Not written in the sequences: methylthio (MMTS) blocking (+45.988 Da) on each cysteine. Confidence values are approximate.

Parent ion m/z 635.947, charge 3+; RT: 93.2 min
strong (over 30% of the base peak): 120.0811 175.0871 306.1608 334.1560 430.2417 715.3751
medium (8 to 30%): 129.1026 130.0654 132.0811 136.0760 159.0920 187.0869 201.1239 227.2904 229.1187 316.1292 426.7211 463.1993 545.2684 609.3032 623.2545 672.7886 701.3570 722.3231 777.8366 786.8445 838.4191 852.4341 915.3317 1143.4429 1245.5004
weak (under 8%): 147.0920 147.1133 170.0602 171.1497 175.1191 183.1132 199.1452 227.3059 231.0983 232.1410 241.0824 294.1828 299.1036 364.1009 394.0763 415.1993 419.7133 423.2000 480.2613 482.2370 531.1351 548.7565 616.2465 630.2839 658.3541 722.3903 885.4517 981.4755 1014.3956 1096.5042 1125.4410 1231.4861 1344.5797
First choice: FWEVVCDEHGIDPTGR, probability 0.99
Elemental formula: C83H120N22O26S2
Share of listed intensity explained: 66%
Bond coverage: 13 of 15
Residues whose order the peaks leave open: F1-W2, P13-T14
Peak assignments: 175.1191 (y1), 232.1410 (y2), 430.2417 (y4), 545.2684 (y5), 658.3541 (y6), 715.3751 (y7), 852.4341 (y8), 426.7211 (y8^2), 981.4755 (y9), 1096.5042 (y10), 548.7565 (y10^2), 1245.5004 (y11), 623.2545 (y11^2), 1344.5797 (y12), 672.7886 (y12^2), 722.3231 (y13^2), 786.8445 (y14^2), 334.1560 (b2), 463.1993 (b3), 482.2370 (y9-18^2), 777.8366 (y14-18^2), 306.1608 (a2), 171.1497 (internal VV-28), 199.1452 (internal VV), 201.1239 (internal EV-28), 229.1187 (internal EV), 316.1292 (internal WE), 364.1009 (internal VCD), 394.0763 (internal CDE), 415.1993 (internal WEV), 423.2000 (internal HGID), 531.1351 (internal CDEH), 120.0811 (immonium F), 159.0920 (immonium W)

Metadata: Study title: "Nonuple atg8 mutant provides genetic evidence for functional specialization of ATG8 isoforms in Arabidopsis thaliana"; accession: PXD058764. organism=Arabidopsis thaliana. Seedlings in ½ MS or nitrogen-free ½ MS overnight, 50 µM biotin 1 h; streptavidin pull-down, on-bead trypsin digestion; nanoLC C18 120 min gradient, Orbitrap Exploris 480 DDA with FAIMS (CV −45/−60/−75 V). Conditions of this sample: strain: Col-0; material: seedlings, 7-day-old; extract: streptavidin pull-down of biotinylated proteins, on-bead trypsin digest. The enzyme used for digestion was trypsin. Run on Orbitrap Exploris 480, fragmented with HCD.